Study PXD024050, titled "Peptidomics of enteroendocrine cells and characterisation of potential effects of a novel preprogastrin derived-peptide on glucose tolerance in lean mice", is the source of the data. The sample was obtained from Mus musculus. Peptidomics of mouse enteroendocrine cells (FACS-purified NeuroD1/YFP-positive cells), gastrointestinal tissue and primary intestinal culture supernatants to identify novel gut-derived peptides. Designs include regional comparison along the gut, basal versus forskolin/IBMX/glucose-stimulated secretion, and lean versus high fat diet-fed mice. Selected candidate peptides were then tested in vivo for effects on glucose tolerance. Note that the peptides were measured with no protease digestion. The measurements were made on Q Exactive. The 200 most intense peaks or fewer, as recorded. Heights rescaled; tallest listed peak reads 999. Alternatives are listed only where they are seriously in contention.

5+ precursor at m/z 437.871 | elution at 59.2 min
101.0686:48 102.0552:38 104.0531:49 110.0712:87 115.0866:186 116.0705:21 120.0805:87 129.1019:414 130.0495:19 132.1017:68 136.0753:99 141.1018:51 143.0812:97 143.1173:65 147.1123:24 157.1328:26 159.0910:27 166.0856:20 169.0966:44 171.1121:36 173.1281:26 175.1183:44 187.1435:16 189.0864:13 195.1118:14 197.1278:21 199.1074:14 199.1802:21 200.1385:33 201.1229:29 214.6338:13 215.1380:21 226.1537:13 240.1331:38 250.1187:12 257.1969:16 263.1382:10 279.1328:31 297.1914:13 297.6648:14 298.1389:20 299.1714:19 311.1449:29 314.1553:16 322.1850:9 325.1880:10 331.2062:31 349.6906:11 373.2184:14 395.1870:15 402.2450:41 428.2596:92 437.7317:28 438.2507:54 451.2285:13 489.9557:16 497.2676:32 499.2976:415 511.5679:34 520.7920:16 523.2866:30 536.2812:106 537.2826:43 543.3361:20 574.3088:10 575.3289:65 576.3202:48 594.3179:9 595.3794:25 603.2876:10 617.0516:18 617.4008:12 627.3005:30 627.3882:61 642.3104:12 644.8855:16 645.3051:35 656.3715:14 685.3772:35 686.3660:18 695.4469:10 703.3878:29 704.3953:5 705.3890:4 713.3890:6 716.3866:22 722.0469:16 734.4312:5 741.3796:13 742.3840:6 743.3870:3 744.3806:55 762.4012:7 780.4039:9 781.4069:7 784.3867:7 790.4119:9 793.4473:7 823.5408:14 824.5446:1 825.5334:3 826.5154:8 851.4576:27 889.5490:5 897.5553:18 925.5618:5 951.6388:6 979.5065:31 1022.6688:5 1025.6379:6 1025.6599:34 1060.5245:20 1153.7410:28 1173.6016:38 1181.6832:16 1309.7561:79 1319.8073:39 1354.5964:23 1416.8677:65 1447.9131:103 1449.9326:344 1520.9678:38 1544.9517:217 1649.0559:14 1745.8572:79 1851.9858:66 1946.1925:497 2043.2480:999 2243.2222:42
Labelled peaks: 175.1183 (y_1 +R) | 331.2062 (y_3 +GV) | 402.2450 (y_4 +A) | 499.2976 (y_5 +P) | 627.3882 (y_6 +K) | 826.5154 (y_8 +AK) | 897.5553 (y_9 +A) | 1025.6599 (y_10 +K) | 1153.7410 (y_11 +K) | 1449.9326 (y_14 +PAK) | 1520.9678 (y_15 +A) | 1649.0559 (y_16 +K) | 889.5490 (y_17++ +E) | 617.0516 (y_18+++ +A) | 1946.1925 (y_19 +P) | 2043.2480 (y_20 +P) | 143.0812 (b_2 +AA) | 240.1331 (b_3 +P) | 644.8855 (b_13++) | 115.0866 (a_2) | 141.1018 (internal AP-CO) | 169.0966 (internal AP) | 195.1118 (internal PP) | 200.1385 (internal KA) | 226.1537 (internal KP) | 257.1969 (internal KK) | 297.1914 (internal KAP) | 298.1389 (internal PAE) | 325.1880 (internal PAGV) | 497.2676 (internal PAEKA) | 523.2866 (internal PPAEK) | 594.3179 (internal PPAEKA) | 102.0552 (immonium E)
ID: AAPPAEKAPAKKKAAKKPAGVR
Confidence: secure, 99%
Could also be: -
Mods: none | Calculated mass: 2184.3219 Da | Share of listed intensity explained: 50% | Bond coverage: 16 of 21 | Protein: Histone H1.2 (H1-2, P15864) | Protein positions: 11-32 | Species: Mus musculus | Order not shown by the fragments: P9-K11, A15-K16, G20-V21